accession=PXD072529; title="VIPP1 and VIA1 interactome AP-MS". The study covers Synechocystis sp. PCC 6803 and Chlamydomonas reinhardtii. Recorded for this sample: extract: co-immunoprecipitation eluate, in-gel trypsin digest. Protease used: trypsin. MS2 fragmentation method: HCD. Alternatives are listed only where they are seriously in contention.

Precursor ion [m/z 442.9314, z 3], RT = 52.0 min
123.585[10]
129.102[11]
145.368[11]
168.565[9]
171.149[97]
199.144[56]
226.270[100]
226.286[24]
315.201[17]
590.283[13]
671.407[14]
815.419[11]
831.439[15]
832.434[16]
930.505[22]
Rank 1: VVVVVC[Carbamidomethyl]N[Deamidated]LKPAK - 85%
PTMs: carbamidomethylation on C6 and deamidation on N7 | Monoisotopic mass: 1325.7741 Da | Cleavages seen: 5 of 11 | From protein: tRNA-binding domain-containing protein (CHLRE_03g145967v5, A0A2K3DVD7) | Residues: 337-348 | Residues the ladder does not order: N7-K9, P10-K12
Peaks accounted for: 171.149 is a(2)+ | 199.144 is b(2)+ | 930.505 is y(8)+ | 315.201 is y(3)+ | 831.439 is y(7)+ | 671.407 is y(6)+ | 129.102 is y(1)-H2O+